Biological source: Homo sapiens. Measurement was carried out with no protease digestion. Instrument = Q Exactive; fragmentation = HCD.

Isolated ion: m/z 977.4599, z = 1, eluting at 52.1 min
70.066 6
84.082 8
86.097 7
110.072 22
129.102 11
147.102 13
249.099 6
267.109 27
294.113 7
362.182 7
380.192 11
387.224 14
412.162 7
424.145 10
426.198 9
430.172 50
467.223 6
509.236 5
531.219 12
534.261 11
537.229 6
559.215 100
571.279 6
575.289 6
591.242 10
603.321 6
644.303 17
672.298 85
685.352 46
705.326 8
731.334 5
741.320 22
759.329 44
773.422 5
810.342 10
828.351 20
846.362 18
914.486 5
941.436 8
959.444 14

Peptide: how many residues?
8 amino acid residues.

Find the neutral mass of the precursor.
Subtract 1.00728 from the m/z and multiply the result by 1: 976.453 Da.

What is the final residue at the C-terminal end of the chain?
That is leucine or isoleucine (L/I).

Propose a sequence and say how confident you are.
{"YEHELSSL": "near certain"}

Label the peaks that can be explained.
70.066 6 n/a
84.082 8 n/a
86.097 7 immonium L/I
110.072 22 immonium H
129.102 11 n/a
147.102 13 n/a
249.099 6 int(EH-H2O)
267.109 27 int(EH)
294.113 7 n/a
362.182 7 int(HEL-H2O)
380.192 11 int(HEL)
387.224 14 n/a
412.162 7 n/a
424.145 10 n/a
426.198 9 n/a
430.172 50 b3
467.223 6 int(HELS)
509.236 5 int(EHEL)
531.219 12 a4
534.261 11 n/a
537.229 6 n/a
559.215 100 b4
571.279 6 n/a
575.289 6 n/a
591.242 10 n/a
603.321 6 n/a
644.303 17 a5
672.298 85 b5
685.352 46 y6
705.326 8 n/a
731.334 5 a6
741.320 22 b6-H2O
759.329 44 b6
773.422 5 n/a
810.342 10 n/a
828.351 20 b7-H2O
846.362 18 b7
914.486 5 n/a
941.436 8 n/a
959.444 14 p-H2O

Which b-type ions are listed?
b3, b4, b5, b6 and b7.

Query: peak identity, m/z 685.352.
m/z 685.352 is assigned as y6, that is, the last 6 residues (HELSSL), charge 1+.

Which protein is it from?
Centrosomal protein of 164 kDa (CEP164, Q9UPV0), residues 828 to 835.